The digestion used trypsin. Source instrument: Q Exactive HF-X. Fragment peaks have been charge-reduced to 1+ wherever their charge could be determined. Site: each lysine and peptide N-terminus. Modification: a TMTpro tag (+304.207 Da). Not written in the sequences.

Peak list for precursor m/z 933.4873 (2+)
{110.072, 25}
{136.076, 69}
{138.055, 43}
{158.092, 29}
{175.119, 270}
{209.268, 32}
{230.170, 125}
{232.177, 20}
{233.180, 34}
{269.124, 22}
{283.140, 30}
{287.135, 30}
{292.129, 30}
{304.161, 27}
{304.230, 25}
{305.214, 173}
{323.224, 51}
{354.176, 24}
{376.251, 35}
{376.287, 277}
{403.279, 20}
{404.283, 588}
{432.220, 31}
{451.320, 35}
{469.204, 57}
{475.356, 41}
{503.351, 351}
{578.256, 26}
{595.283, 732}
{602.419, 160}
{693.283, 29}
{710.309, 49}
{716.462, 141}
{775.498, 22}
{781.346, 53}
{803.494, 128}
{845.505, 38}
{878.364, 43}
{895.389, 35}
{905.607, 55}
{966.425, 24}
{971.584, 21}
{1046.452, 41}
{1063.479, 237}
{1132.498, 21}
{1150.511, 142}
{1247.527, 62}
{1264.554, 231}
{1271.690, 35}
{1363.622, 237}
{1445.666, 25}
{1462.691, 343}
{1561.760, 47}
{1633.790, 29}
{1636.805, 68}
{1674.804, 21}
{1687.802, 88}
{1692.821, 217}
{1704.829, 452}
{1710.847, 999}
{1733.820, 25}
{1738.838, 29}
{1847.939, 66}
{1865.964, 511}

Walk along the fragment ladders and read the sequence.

The precursor appears at m/z 933.4873 with charge 2+; its neutral mass is 1864.960 Da.

The y ladder begins at 19.018 (water plus a proton) and is read from the C-terminus:
y1 175.119: +156.101 = R
y2 304.161: +129.042 = E
y3 432.220: +128.059 = Q
y4 595.283: +163.063 = Y
y5 710.309: +115.026 = D
y6 781.346: +71.037 = A
y7 895.389: +114.043 = N
y8 966.425: +71.036 = A
y9 1063.479: +97.054 = P
y10 1150.511: +87.032 = S
y11 1264.554: +114.043 = N
y12 1363.622: +99.068 = V
y13 1462.691: +99.069 = V
What remains between the final y ion and the whole peptide (MH+)? 403.28 = V with the terminal +304.21

Start at 1.007 (a proton) and follow the b series from the N-terminus:
b1 404.283: +403.276 = V with the terminal +304.21
b2 503.351: +99.068 = V
b3 602.419: +99.068 = V
b4 716.462: +114.043 = N
b5 803.494: +87.032 = S
b7 971.584: +168.090 = tentatively A + P, order unknown
b ion 1271.690: +300.106 = tentatively H + Y, or N + W, order unknown

The peptide matched here is VVVNSPANADYQER; its mass is calculated as 1864.960 Da.

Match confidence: confident, 99%
Peak labels:
136.076	immonium Y
158.092	y1-NH3
175.119	y1
283.140	internal PAN
287.135	y2-NH3
292.129	internal YQ
304.161	y2
305.214	intact tag
354.176	internal PANA
376.287	a1
404.283	b1
432.220	y3
469.204	internal PANAD
475.356	a2
503.351	b2
578.256	y4-NH3
595.283	y4
602.419	b3
693.283	y5-NH3
710.309	y5
716.462	b4
775.498	a5
781.346	y6
803.494	b5
878.364	y7-NH3
895.389	y7
966.425	y8
971.584	b7
1046.452	y9-NH3
1063.479	y9
1132.498	y10-H2O
1150.511	y10
1247.527	y11-NH3
1264.554	y11
1271.690	b10
1363.622	y12
1445.666	y13-NH3
1462.691	y13
1865.964	precursor